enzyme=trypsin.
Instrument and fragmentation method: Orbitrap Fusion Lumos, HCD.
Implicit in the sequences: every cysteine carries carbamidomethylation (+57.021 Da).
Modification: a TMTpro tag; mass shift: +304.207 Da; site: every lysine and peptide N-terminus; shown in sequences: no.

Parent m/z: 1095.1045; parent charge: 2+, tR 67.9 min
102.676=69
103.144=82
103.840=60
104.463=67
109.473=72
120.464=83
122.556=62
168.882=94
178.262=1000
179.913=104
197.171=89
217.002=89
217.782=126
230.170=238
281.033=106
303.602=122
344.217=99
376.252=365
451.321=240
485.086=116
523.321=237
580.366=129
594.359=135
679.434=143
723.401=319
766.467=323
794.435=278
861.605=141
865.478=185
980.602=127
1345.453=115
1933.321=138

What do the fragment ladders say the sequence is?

Precursor neutral mass is 2188.194 Da (m/z 1095.1045, charge state 2+).

y-ion ladder, read starting at the C-terminus, from H2O plus a proton (19.018):
y1 451.321: +432.303 = K(+304.21)
y2 580.366: +129.045 = E
y3 679.434: +99.068 = V
y4 766.467: +87.033 = S
y6 980.602: +214.135 = a gap that fits L/I + T (order open)
Subtracting the last y ion from MH+: 1208.60 = an open gap

The b-ion series, read from the N-terminus, with a start of 1.007 (one proton):
b1 376.252: +375.245 = A with the terminal +304.21
b2 523.321: +147.069 = F
b3 594.359: +71.038 = A
b4 723.401: +129.042 = E
b5 794.435: +71.034 = A
b6 865.478: +71.043 = A

From b 865.478, y 980.602 and the neutral mass: 344.13 = an open gap

So far the sequence reads AFAEAA<gap 344.13><gap 214.135>SVEK, with masses in place of the unread parts.

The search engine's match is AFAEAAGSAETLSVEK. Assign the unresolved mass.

Gap 344.13 -> GSAE (344.133)
Gap 214.135 -> TL (214.132)
Whole peptide: calculated 2188.187 Da, measured 2188.194.

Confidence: firm
Identified fragments:
m/z 376.25: b1
m/z 451.32: y1
m/z 523.32: b2
m/z 580.37: y2
m/z 594.36: b3
m/z 679.43: y3
m/z 723.40: b4
m/z 766.47: y4
m/z 794.44: b5
m/z 865.48: b6
m/z 980.60: y6